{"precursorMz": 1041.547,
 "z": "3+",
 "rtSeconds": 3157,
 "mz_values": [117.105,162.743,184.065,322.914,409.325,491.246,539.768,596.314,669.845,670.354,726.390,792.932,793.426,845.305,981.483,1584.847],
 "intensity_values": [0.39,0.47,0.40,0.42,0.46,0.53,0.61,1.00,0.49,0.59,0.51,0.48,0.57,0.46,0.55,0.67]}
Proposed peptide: RSEHGVISDPIFLSPESPISEALLLMER
Confidence: low
Peak assignments: [(1584.847, "y14"), (792.932, "y14^2"), (981.483, "b9"), (491.246, "b9^2"), (539.768, "b10^2"), (596.314, "b11^2"), (669.845, "b12^2"), (726.390, "b13^2")]

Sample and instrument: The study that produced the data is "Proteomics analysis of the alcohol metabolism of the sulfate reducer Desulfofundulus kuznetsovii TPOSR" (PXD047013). Origin (species): Desulfofundulus sp. TPOSR. Sample details: strain: TPOSR (DSM 110707); genome: GCF_011393055.1; material: cells; treatment: lactate (20 mM) as electron donor; time: mid-exponential phase. Proteolytic enzyme: trypsin. Instrument: Orbitrap Exploris 480; fragmentation: HCD.